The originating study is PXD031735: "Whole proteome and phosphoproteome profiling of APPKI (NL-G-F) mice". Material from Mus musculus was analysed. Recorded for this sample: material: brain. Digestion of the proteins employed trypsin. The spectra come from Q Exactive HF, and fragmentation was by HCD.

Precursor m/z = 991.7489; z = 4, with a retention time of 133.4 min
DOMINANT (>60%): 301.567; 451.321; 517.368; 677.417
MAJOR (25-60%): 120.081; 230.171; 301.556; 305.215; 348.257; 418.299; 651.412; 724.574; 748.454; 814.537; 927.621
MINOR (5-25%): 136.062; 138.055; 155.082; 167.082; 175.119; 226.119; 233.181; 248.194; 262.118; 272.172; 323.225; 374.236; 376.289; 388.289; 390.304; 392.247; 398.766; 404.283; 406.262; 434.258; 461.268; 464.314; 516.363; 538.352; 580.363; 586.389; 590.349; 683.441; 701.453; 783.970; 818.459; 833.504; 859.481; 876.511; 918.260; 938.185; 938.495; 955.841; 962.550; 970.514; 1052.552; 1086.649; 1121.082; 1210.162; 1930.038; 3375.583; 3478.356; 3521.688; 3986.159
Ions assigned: 451.321 (y1), 580.363 (y2), 677.417 (y3), 748.454 (y4), 876.511 (y5), 1086.649 (y7), 418.299 (b1), 517.368 (b2), 701.453 (b4), 814.537 (b5), 927.621 (b6), 783.970 (b11²⁺), 833.504 (b12²⁺), 962.550 (b14²⁺), 859.481 (y5-NH3), 683.441 (b4-H2O), 390.304 (a1), 262.118 (int. FN), 120.081 (Imm-F), 305.215 (cleaved tag)
Call: [+304.2071]-IVPSLLFNLQHVEEAES[+79.9663]RS[+79.9663]PS[+79.9663]PLQAPEK[+304.2071], highly likely
Mods: a TMTpro tag on the N-terminus, phosphorylation on S17, phosphorylation on S19, phosphorylation on S21 and a TMTpro tag on K28
Molecular formula: C155[13C]14H276N39[15N]4O59P3
Calculated monoisotopic mass: 3962.9482 Da
Precursor error: +4.6 ppm
Explained intensity: 50%
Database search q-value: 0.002
Protein match: Protein EFR3 homolog B (Efr3b, Q6ZQ18)
Position in protein: 196-223
Observed mass: 3962.966 Da